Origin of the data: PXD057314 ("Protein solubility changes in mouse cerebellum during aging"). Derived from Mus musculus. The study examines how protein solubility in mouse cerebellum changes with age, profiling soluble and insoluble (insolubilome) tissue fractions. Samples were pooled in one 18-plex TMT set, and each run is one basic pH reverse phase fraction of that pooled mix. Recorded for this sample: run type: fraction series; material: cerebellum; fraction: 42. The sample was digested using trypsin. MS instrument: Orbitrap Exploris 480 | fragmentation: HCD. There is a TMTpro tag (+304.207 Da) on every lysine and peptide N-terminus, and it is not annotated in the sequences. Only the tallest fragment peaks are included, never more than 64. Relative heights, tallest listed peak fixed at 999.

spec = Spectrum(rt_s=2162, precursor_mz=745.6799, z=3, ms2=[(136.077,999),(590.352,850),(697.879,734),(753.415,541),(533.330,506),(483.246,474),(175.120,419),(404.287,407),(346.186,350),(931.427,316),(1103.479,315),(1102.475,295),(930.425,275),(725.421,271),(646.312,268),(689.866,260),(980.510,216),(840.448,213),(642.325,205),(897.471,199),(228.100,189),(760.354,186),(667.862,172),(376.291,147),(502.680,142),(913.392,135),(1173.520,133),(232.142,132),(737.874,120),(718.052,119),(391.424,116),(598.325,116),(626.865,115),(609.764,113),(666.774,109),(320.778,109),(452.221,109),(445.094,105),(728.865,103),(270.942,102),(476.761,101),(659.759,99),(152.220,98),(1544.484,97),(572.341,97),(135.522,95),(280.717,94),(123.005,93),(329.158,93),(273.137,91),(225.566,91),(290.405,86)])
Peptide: VEGYSGTAGDSM[Oxidation]NYHNGR [high, 99%]
Elemental formula: C86[13C]7H140N26[15N]2O34S
Monoisotopic mass: 2233.9983 Da
Precursor error: +8.7 ppm
Matched intensity: 65%
Bond coverage: 12 of 17
Fragment matches: 136.077: immonium Y, 175.120: y1, 232.142: y2, 329.158: y3-NH3, 346.186: y3, 376.291: a1, 404.287: b1, 483.246: y4, 533.330: b2, 572.341: b3-H2O, 590.352: b3, 646.312: y5, 725.421: a4, 753.415: b4, 760.354: y6, 840.448: b5, 897.471: b6, 930.425: y8-CH4SO, 931.427: y8-CH4SO iso1, 980.510: b7-H2O, 1102.475: y10-CH4SO, 1103.479: y10-CH4SO iso1, 1173.520: y11-CH4SO